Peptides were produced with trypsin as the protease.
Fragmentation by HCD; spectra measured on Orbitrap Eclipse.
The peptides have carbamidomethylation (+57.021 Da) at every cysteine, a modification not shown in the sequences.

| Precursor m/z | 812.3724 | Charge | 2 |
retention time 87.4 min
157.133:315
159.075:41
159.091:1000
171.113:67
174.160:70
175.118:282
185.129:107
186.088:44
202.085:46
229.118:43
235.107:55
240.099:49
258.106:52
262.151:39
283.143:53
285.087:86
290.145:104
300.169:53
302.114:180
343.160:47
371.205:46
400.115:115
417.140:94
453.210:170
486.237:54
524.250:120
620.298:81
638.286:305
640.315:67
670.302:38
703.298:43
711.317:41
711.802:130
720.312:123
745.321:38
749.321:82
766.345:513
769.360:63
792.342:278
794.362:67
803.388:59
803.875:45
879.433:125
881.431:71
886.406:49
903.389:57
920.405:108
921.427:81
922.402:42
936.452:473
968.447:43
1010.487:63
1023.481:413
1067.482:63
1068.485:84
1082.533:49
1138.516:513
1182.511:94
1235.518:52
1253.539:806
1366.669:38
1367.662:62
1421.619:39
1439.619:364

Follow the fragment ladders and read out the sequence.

The neutral mass is 1622.730 Da for the 2+ precursor at m/z 812.3724.

Reading from the C-terminal end, the y series starts at water plus a proton (19.018):
y1 175.118: +156.100 = R
y2 290.145: +115.027 = D
y3 453.210: +163.065 = Y
y4 524.250: +71.040 = A
y5 638.286: +114.036 = N
y6 766.345: +128.059 = Q
y7 879.433: +113.088 = L/I
y8 936.452: +57.019 = G
y9 1023.481: +87.029 = S
y10 1138.516: +115.035 = D
y11 1253.539: +115.023 = D
y12 1439.619: +186.080 = W
Mass difference, last y ion to MH+: 184.12 = possibly A + L/I

We read the b series from the N-terminus, starting from a proton (1.007):
b2 185.129: +184.122 = possibly A + L/I
b3 371.205: +186.076 = W
b4 486.237: +115.032 = D
b 745.321: +259.084 = possibly C(+57.02) + V, or M + Q

What the steps support is [184.122]WDDSGLQNAYDR; they leave the rest open. L stands for leucine or isoleucine, which have the same mass.

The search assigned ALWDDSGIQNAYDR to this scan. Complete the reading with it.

The gap of 184.122 is AL, calculated 184.121.
The whole peptide comes to 1622.732 Da, against 1622.730 measured.

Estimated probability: 99%
Ion assignments: 157.133: a2 | 159.091: imm. W | 171.113: int(GI) | 175.118: y1 | 185.129: b2 | 186.088: int(NA) | 235.107: int(AY) | 290.145: y2 | 300.169: int(LW) | 302.114: int(WD) | 371.205: b3 | 417.140: int(WDD) | 453.210: y3 | 486.237: b4 | 524.250: y4 | 638.286: y5 | 711.317: y12-H2O 2+ | 711.802: y12-NH3 2+ | 720.312: y12 2+ | 745.321: b7 | 749.321: y6-NH3 | 766.345: y6 | 803.875: p-NH3 2+ | 879.433: y7 | 936.452: y8 | 968.447: b9-H2O | 1023.481: y9 | 1138.516: y10 | 1235.518: y11-H2O | 1253.539: y11 | 1421.619: y12-H2O | 1439.619: y12
Probably mixed in: KFYEAELEQLDFQGDTEQSR, 3+, precursor 811.71. Ions: 262.151: y2 | 620.298: y5 | 920.405: y8 | 1010.487: b8 | 1067.482: y9